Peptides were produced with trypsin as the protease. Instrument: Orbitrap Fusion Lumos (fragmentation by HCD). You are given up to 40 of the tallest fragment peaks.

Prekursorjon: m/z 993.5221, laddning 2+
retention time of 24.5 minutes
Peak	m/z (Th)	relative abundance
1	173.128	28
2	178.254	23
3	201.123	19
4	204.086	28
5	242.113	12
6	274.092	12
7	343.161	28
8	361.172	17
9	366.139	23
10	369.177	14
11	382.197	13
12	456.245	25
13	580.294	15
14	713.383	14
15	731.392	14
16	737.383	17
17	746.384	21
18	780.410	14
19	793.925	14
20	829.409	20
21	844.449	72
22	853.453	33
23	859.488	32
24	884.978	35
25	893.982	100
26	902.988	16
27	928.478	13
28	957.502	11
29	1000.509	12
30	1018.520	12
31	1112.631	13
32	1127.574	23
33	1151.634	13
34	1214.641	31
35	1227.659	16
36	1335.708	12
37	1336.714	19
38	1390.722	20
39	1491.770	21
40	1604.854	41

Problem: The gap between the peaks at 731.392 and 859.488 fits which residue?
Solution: Spacing 128.096 -> lysine (K), residue mass 128.095.

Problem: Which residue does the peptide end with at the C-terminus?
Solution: Residue: tyrosine (Y).

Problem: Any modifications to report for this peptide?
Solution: The answer is no.

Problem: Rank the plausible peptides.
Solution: STATISGLKPGVDYTITVY
Confidence in the match: confident

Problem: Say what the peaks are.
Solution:
b(18)-H2O++	893.982
b(17)-H2O++	844.449
b(16)	1604.854
b(17)++	853.453
b(9)	859.488
b(4)-H2O	343.161
int(IS-CO)	173.128
b(5)-H2O	456.245
b(15)	1491.770
b(15)++	746.384
b(14)	1390.722
int(IS)	201.123
b(4)	361.172
b(15)-H2O++	737.383
b(13)	1227.659
b(18)++	902.988
b(8)	731.392
y(13)++	713.383
b(16)-H2O++	793.925
int(PGVD)	369.177
b(12)	1112.631
y(3)	382.197
b(3)-H2O	242.113

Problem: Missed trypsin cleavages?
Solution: Missed cleavages: none.

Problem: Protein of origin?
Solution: Fibronectin (FN1, P02751), residues 1592 to 1610.

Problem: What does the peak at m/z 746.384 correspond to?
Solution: That's b(15)++ at m/z 746.384, in other words the first 15 residues (STATISGLKPGVDYT), charge 2+.